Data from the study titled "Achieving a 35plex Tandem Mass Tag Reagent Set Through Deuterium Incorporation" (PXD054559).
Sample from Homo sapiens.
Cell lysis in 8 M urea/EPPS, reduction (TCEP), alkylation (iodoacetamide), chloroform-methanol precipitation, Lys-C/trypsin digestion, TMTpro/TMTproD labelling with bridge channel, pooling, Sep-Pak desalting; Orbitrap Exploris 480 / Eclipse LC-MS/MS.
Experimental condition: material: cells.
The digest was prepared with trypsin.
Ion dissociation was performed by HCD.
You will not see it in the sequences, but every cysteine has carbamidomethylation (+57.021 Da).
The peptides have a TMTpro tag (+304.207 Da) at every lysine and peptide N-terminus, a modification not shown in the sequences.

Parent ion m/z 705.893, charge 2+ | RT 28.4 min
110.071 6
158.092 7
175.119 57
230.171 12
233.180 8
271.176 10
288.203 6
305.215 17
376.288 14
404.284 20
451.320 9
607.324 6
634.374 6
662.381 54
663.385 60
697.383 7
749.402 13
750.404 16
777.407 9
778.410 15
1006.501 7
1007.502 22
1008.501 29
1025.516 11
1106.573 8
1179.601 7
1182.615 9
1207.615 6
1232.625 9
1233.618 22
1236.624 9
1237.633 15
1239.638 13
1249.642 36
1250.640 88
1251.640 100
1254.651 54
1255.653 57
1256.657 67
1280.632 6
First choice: VTEDTSSVLR (confident)
Modified residues: only the fixed ones
Chemical formula: C53[13C]7H104N14[15N]2O22
Cleavages seen: 5 of 9
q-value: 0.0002
Source protein: Propionyl-CoA carboxylase alpha chain, mitochondrial (PCCA, P05165)
Location: 654-663
Labelled peaks: 158.092 -> y1-NH3, 175.119 -> y1, 271.176 -> y2-NH3, 288.203 -> y2, 305.215 -> cleaved tag, 376.288 -> a1, 404.284 -> b1, 634.374 -> b3, 662.381 -> y6, 697.383 -> precursor-NH3(2+), 749.402 -> b4, 777.407 -> y7, 1006.501 -> b7-H2O, 1007.502 -> y9